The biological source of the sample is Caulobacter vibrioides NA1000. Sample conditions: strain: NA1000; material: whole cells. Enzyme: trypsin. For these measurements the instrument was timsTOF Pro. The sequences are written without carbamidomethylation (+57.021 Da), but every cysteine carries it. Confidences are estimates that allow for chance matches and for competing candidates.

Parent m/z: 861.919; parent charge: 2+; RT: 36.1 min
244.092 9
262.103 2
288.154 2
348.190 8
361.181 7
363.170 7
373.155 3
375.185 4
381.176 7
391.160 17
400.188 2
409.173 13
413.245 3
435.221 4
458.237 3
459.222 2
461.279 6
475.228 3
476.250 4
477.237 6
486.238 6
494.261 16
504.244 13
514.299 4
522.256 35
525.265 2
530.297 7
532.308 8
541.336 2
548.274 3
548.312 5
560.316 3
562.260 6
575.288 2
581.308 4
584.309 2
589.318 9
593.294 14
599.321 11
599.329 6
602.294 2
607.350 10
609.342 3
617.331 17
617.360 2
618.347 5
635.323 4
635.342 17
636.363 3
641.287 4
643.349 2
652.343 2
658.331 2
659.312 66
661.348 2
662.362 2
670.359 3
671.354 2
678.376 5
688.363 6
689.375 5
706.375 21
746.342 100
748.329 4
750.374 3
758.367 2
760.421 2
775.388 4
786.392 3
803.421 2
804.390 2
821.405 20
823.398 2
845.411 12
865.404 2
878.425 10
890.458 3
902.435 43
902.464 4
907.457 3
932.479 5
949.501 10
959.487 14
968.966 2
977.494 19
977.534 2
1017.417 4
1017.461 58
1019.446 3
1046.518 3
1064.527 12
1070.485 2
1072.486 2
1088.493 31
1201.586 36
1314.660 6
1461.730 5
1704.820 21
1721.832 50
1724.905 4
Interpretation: SSSFLLADGVSPSNEGR
ID confidence: 0.99
Source protein: Alanine--tRNA ligase (alaS, Q9A5C1)
Location: 282-298
Species: Caulobacter vibrioides
Precursor neutral mass: 1721.823 Da
Stretches of unproven order: E15-R17
Peak identities:
244.092 → b3-H2O
262.103 → b3
348.190 → int(SFL)
361.181 → y3
381.176 → a4
391.160 → b4-H2O
409.173 → b4
435.221 → int(SSFL)
461.279 → int(SFLL)
475.228 → y4
494.261 → a5
504.244 → b5-H2O
522.256 → b5
562.260 → y5
607.350 → a6
617.331 → b6-H2O
635.342 → b6
659.312 → y6
688.363 → b7-H2O
706.375 → b7
746.342 → y7
821.405 → b8
845.411 → y8
878.425 → b9
902.435 → y9
949.501 → a10
959.487 → b10-H2O
977.494 → b10
1017.461 → y10
1046.518 → b11-H2O
1064.527 → b11
1070.485 → y11-H2O
1088.493 → y11
1201.586 → y12
1314.660 → y13
1461.730 → y14